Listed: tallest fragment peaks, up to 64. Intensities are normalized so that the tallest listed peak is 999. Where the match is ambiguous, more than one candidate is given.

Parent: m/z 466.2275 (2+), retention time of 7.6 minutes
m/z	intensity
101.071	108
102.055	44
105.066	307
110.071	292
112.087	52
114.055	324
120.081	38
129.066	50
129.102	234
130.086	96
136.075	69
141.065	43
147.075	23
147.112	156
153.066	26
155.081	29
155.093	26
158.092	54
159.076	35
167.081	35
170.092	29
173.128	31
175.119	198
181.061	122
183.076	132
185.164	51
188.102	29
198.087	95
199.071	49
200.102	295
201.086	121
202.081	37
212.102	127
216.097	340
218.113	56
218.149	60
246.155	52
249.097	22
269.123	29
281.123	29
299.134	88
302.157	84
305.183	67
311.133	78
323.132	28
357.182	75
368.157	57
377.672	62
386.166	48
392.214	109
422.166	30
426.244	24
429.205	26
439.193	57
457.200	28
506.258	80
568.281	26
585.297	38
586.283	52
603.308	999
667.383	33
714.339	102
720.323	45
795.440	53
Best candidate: (ac)-ASQPNSSAK
How sure: 99%
Elemental formula: C37H62N12O16 | Calculated monoisotopic mass: 930.4407 Da | Mass error: -0.2 ppm | Matched intensity: 61% | From protein: Kinesin-like protein KIF11 (KIF11, P52732) | Residues: 2-10 | Protein's organism: Homo sapiens | Measured neutral mass: 930.440 Da | Stretches of unproven order: none
Labelled peaks: 147.11 is y1+, 218.15 is y2+, 305.18 is y3+, 392.21 is y4+, 506.26 is y5+, 603.31 is y6+, 302.16 is y6++, 114.06 is b1+, 201.09 is b2+, 129.10 is y1-H2O+, 130.09 is y1-NH3+, 585.30 is y6-H2O+, 586.28 is y6-NH3+, 714.34 is y7-NH3+, 357.18 is y7-H2O++, 183.08 is b2-H2O+, 311.13 is b3-H2O+, 141.07 is int(SA-H2O), 159.08 is int(SA), 188.10 is int(SQ-CO), 198.09 is int(SQ-H2O), 202.08 is int(NS), 212.10 is int(PN), 216.10 is int(SQ), 281.12 is int(PNS-H2O), 299.13 is int(PNS), 386.17 is int(PNSS), 457.20 is int(PNSSA), 101.07 is imm Q

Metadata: Organism(s): Homo sapiens. Sample details: strain: 293FT; material: cells; genotype: Flag-TMEM216 expression; treatment: Flag pull-down, bait TMEM216; extract: anti-Flag affinity eluate, SDS-PAGE gel band. For digestion, trypsin was used. Spectra were recorded on Q Exactive using HCD fragmentation.